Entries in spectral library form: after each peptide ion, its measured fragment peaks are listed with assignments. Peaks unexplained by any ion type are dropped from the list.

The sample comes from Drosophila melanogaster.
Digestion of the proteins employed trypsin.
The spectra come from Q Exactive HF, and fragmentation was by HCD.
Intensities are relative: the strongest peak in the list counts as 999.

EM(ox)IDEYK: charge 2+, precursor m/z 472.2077
[84.05, 189] = imm(E-H2O)
[84.08, 215] = imm(K-NH3)
[86.10, 818] = imm(L/I)
[102.06, 121] = a1
[129.10, 344] = y1-H2O
[130.09, 250] = y1-NH3
[136.08, 179] = imm(Y)
[147.11, 498] = y1
[201.12, 59] = int. ID-CO
[213.09, 116] = b2-CH4SO
[229.12, 107] = int. ID
[245.08, 99] = int. DE
[259.08, 999] = b2-H2O
[277.09, 108] = b2
[292.17, 68] = y2-H2O
[310.18, 857] = y2
[358.16, 204] = int. IDE
[372.16, 72] = b3-H2O
[408.14, 61] = int. DEY
[421.21, 279] = y3-H2O
[439.22, 238] = y3
[487.19, 78] = b4-H2O
[536.24, 95] = y4-H2O
[537.22, 48] = y4-NH3
[554.25, 950] = y4
[667.33, 995] = y5
ID confidence: high

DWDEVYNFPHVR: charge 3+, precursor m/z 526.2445
[120.08, 162] = imm(F)
[136.08, 331] = imm(Y)
[159.09, 125] = imm(W)
[175.12, 183] = y1
[201.12, 106] = int. EV-CO
[217.08, 161] = int. DE-CO
[229.12, 43] = int. EV
[235.12, 51] = int. PH
[235.14, 81] = int. VY-CO
[237.14, 26] = int. HV
[245.08, 597] = int. DE
[250.12, 29] = int. YN-CO
[254.65, 35] = y4^2+
[262.12, 28] = int. NF
[263.14, 47] = int. VY
[274.12, 878] = a2
[274.19, 59] = y2
[278.11, 144] = int. YN
[284.10, 220] = b2-H2O
[302.11, 247] = b2
[328.18, 29] = y5^2+
[344.15, 179] = int. DEV
[377.18, 50] = int. VYN
[411.25, 132] = y3
[417.14, 76] = b3
[458.23, 38] = y7-NH3^2+
[466.74, 46] = y7^2+
[491.28, 50] = y4-NH3
[507.21, 38] = int. DEVY
[508.30, 999] = y4
[655.37, 367] = y5
[752.38, 77] = y6-NH3
[769.41, 640] = y6
[915.46, 61] = y7-NH3
[932.47, 691] = y7
[1031.55, 130] = y8
ID confidence: high

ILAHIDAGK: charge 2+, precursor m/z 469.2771
[84.08, 196] = imm(K-NH3)
[86.10, 999] = imm(L/I)
[88.04, 28] = imm(D)
[110.07, 210] = imm(H)
[129.10, 303] = y1-H2O
[130.09, 125] = y1-NH3
[147.11, 354] = y1
[186.13, 64] = y2-H2O
[199.18, 96] = a2
[204.13, 372] = y2
[227.18, 67] = b2
[244.09, 75] = int. DAG
[258.15, 32] = y3-NH3
[298.21, 207] = b3
[320.67, 69] = y6^2+
[322.19, 92] = int. LAH
[390.20, 273] = y4
[435.27, 80] = b4
[437.21, 119] = int. AHID
[548.36, 52] = b5
[640.34, 452] = y6
[734.42, 62] = b7
ID confidence: high

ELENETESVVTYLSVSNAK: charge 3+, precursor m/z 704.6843
[147.11, 71] = y1
[159.11, 45] = int. SV-CO
[187.11, 53] = int. SV
[201.12, 95] = y2-NH3
[215.14, 163] = a2
[216.10, 35] = int. EN-CO
[218.15, 39] = y2
[225.12, 87] = b2-H2O
[226.08, 47] = int. EN-H2O
[237.12, 181] = int. TY-CO
[243.13, 75] = b2
[244.09, 69] = int. EN
[265.12, 102] = int. TY
[273.12, 35] = int. SNA
[315.17, 52] = y3-NH3
[332.19, 135] = y3
[354.17, 69] = b3-H2O
[402.20, 75] = y4-NH3
[419.23, 329] = y4
[468.21, 39] = b4-H2O
[518.29, 225] = y5
[597.26, 185] = b5-H2O
[605.33, 999] = y6
[615.26, 81] = b5
[698.30, 128] = b6-H2O
[716.31, 56] = b6
[718.41, 783] = y7
[827.35, 67] = b7-H2O
[828.33, 44] = b7-NH3
[845.35, 71] = b7
[863.46, 45] = y8-H2O
[864.45, 48] = y8-NH3
[881.47, 463] = y8
[914.37, 217] = b8-H2O
[932.39, 124] = b8
[965.50, 44] = y9-NH3
[982.52, 700] = y9
[1013.45, 137] = b9-H2O
[1031.45, 94] = b9
[1063.58, 57] = y10-H2O
[1081.58, 241] = y10
[1213.56, 90] = b11-H2O
[1231.58, 49] = b11
ID confidence: high